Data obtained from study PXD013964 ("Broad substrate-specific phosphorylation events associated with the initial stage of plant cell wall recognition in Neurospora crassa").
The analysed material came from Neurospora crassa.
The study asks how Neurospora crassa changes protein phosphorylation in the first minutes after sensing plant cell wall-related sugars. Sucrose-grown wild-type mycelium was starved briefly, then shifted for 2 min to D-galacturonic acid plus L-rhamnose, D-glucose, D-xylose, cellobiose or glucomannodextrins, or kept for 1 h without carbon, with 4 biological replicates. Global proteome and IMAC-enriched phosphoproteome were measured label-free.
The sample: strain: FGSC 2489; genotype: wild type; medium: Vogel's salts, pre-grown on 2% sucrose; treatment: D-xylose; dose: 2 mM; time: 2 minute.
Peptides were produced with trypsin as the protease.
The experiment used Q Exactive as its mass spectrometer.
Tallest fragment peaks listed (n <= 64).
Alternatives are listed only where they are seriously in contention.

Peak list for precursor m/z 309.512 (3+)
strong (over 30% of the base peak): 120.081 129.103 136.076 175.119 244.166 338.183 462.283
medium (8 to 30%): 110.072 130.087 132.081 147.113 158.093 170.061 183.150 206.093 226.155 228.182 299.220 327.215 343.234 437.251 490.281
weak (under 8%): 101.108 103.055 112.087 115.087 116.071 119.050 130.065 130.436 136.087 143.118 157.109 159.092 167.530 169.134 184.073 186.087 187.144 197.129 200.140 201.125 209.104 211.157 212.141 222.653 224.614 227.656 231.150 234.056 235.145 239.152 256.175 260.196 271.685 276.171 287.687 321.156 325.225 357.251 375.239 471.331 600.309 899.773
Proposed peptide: RVAYVYR (confidence 0.99)
Mods: none
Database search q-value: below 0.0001
Protein: 60S ribosomal protein L33 (NCU09109, Q7S156)
Protein positions: 50-56
Species: Neurospora crassa
Measured neutral mass: 925.514 Da
Ion assignments: 136.076 immonium Y, 120.081 b2-NH3^2+, 338.183 y2, 175.119 y1, 462.283 a4, 327.215 b3, 299.220 a3, 437.251 y3, 490.281 b4, 158.093 y1-NH3, 228.182 a2, 112.087 immonium R-NH3, 256.175 b2, 321.156 y2-NH3, 600.309 y4, 157.109 y1-H2O, 239.152 b2-NH3